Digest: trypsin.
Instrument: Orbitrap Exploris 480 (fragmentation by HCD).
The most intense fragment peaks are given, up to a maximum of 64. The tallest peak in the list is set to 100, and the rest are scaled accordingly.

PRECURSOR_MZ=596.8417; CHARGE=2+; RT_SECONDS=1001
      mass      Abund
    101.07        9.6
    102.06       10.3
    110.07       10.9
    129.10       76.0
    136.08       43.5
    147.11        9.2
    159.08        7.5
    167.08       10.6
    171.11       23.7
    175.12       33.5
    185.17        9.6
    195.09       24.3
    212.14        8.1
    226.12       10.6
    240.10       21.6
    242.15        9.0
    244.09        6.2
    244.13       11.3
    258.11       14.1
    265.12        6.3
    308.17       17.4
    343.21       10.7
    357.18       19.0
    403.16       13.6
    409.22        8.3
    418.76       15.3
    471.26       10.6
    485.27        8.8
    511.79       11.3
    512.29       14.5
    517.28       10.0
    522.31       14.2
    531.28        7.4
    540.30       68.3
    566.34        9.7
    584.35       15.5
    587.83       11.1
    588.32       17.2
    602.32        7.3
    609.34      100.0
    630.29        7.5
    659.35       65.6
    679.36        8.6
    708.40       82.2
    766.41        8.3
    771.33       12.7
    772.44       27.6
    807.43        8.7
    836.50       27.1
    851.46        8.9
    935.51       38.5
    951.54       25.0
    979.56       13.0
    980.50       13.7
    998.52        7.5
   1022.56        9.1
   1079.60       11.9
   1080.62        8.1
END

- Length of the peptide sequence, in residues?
  Peptide length = 11 residues.

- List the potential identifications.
  * LGADKVSLAYR, firm, 99%

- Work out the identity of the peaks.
  136.08 is Y immonium, 171.11 is b2, 175.12 is y1, 242.15 is b3, 244.09 is internal GAD, 244.13 is internal DK, 357.18 is b4, 409.22 is y3, 418.76 is y7^2+, 485.27 is b5, 511.79 is y9^2+, 512.29 is y9^2+ isotope, 522.31 is y4, 540.30 is y10^2+, 566.34 is b6-H2O, 584.35 is b6, 587.83 is prec-H2O^2+, 588.32 is prec-NH3^2+, 609.34 is y5, 708.40 is y6, 836.50 is y7, 951.54 is y8, 1022.56 is y9, 1079.60 is y10

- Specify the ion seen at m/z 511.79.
  m/z 511.79 represents y9^2+, namely the last 9 residues (ADKVSLAYR), charge 2+.

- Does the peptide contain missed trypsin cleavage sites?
  1 (after K5).